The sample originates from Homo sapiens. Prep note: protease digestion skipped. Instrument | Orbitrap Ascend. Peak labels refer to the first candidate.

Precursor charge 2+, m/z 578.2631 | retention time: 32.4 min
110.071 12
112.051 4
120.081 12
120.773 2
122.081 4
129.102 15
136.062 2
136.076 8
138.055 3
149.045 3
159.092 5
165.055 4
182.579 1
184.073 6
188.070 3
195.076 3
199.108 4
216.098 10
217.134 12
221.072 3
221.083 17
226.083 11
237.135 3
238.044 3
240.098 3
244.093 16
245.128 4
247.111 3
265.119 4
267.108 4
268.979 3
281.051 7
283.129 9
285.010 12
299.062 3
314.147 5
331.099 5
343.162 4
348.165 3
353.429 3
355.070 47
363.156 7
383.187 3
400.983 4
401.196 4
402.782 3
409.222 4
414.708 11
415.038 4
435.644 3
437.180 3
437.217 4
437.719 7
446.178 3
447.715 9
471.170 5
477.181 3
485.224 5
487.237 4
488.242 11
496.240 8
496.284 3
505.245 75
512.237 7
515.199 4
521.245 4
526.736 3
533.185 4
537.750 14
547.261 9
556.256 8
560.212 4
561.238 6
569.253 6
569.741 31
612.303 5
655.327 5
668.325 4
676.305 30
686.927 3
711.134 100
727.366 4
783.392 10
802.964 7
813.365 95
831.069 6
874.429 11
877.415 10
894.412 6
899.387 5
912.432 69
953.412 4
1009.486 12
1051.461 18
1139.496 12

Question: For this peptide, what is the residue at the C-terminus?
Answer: Residue: tryptophan (W).

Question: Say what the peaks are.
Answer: 547.261 = y4 | 676.305 = y5 | 813.365 = y6 | 912.432 = y7 | 521.245 = y8 2+ | 244.093 = b2 | 343.162 = b3 | 383.187 = b6 2+ | 894.412 = b7 | 512.237 = y8-H2O 2+ | 226.083 = b2-H2O | 216.098 = a2 | 569.253 = parent-H2O 2+ | 110.071 = immonium H | 159.092 = immonium W

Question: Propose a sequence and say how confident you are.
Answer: NEVHEREGW
Assignment confidence: secure